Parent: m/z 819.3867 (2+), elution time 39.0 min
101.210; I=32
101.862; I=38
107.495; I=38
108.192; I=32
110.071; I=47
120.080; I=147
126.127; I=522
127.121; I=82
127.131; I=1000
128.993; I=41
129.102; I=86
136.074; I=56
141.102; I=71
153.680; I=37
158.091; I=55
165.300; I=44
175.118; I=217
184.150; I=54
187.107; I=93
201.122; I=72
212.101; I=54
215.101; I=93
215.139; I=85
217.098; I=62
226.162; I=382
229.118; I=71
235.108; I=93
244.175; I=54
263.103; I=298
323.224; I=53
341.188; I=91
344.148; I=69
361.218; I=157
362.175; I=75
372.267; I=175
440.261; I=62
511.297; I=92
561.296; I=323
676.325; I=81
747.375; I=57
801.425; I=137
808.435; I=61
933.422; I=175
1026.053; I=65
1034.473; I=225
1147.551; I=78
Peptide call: FDVELTDAADAESVR (0.99)
Chemical formula: C69H108N18O28 | Precursor error: +0.5 ppm | Intensity explained: 32% | Backbone bonds with an ion: 9 of 14 | Protein: Probable cytosol aminopeptidase (pepA, A0AA45LBZ0) | Residues: 73-87
Ions assigned: 175.118 = y1 +R | 361.218 = y3 +SV | 561.296 = y5 +AE | 676.325 = y6 +D | 933.422 = y9 +DAA | 1034.473 = y10 +T | 1147.551 = y11 +L | 263.103 = b2 +FD | 362.175 = b3 +V | 158.091 = y1-17 | 235.108 = a2 | 120.080 = imm. F

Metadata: The sample material stems from Actinosynnema pretiosum. Mycelial lysate incubated with probe, UV 365 nm crosslinking, click to biotin-azide, streptavidin enrichment, on-bead trypsin digestion, TMT 126 (dead-YNE) / 127 (QG-YNE) labelling; nanoLC PepMap C18, Orbitrap Fusion Lumos. Sample details: strain: ATCC 31280; material: mycelium cell lysate; genotype: wild type; extract: photoaffinity probe pull-down, streptavidin enrichment; tmt mix: dead-YNE control probe (126) and QG-YNE AP-3 probe (127). Enzyme used for proteolysis: trypsin. Measured on Orbitrap Fusion Lumos (HCD).